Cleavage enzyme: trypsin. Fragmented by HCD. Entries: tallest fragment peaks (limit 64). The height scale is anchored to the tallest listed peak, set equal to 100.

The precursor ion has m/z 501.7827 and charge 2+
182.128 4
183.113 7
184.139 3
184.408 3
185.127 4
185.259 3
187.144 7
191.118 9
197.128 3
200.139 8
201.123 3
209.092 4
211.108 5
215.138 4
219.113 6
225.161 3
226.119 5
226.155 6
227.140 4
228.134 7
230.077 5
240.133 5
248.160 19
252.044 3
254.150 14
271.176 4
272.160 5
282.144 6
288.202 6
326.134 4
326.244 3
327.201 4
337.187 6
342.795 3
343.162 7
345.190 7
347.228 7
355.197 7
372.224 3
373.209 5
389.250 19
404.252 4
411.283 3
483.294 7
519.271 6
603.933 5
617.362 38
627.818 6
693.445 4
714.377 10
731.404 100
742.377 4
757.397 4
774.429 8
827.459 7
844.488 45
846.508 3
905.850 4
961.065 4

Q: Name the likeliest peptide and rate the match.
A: SALNDLTLR
P(correct): 99%
Other contenders: none

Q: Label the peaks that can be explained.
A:
y6	731.404
y7	844.488
y5	617.362
y3	389.250
b3-H2O	254.150
y6-NH3	714.377
internal-LN-CO	200.139
internal-LT-CO	187.144
internal-LND	343.162
y7-NH3	827.459
internal-LN	228.134
y2	288.202
b3	272.160
internal-ND	230.077
internal-AL	185.127
internal-LT	215.138
y2-NH3	271.176
internal-LT-H2O	197.128
y3-NH3	372.224

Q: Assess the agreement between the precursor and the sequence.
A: Calculated m/z: 501.7826; error: +0.3 ppm.

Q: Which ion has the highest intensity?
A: m/z 731.404: y6, the last 6 residues (NDLTLR), charge 1+.